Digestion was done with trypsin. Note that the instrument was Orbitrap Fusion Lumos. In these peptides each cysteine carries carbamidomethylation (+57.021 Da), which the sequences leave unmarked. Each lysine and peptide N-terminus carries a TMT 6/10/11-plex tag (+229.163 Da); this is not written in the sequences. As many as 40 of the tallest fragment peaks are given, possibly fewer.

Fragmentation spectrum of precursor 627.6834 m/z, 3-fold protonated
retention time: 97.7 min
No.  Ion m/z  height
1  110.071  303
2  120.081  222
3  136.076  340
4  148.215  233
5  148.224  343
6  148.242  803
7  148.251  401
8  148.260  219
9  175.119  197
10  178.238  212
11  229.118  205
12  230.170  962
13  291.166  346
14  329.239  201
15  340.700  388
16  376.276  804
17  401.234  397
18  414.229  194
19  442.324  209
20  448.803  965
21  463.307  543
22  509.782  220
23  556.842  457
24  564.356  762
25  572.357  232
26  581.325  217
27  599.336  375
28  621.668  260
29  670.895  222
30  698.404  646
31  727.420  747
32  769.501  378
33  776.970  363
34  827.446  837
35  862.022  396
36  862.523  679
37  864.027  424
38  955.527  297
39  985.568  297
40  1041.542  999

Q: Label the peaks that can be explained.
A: y1 +K = 376.28 | y2 +S = 463.31 | y3 +T = 564.36 | y4 +Y = 727.42 | y6 +DL = 955.53 | b2 +GN = 401.23 | b4 +PT = 599.34 | b5 +V = 698.40 | b6 +E = 827.45 | b8 +VD = 1041.54 | b4-H2O = 581.33 | VE internal = 229.12 | imm. Y = 136.08 | cleaved tag = 230.17

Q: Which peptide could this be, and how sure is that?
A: GNPTVEVDLYTSK
Confidence: near certain, 99%

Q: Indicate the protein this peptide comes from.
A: phosphopyruvate hydratase (ENO1, A0ABI8AHC4), residues 16 to 28.

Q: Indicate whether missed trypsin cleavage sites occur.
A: No site was missed.